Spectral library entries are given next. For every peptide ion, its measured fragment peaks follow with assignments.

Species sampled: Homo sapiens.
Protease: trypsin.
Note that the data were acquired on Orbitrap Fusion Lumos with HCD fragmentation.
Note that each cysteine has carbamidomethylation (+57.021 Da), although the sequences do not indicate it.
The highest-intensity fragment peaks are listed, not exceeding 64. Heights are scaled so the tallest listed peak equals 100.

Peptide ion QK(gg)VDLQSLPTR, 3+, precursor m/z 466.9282
123.394 : 8.22
129.102 : 9.30
136.075 : 27.73
160.612 : 8.87
175.118 : 43.04 = y1
175.665 : 9.61
178.189 : 8.38
178.207 : 47.45
178.227 : 42.13
187.112 : 10.73 = y3^2
201.122 : 22.41
225.098 : 38.97
237.122 : 14.81
249.159 : 21.29
272.303 : 10.59
276.165 : 14.54 = y2
313.977 : 11.23
326.693 : 14.79
333.187 : 29.33
335.698 : 13.23
338.183 : 48.07
354.177 : 16.08 = b2-NH3
373.220 : 100.00 = y3
394.174 : 11.10
420.220 : 60.52
451.262 : 12.73
486.300 : 16.62 = y4
567.290 : 13.21 = b4-H2O
568.273 : 29.22 = b4-NH3
573.336 : 69.92 = y5
585.307 : 13.20 = b4
617.758 : 23.12
897.325 : 11.91
Confidence: 99%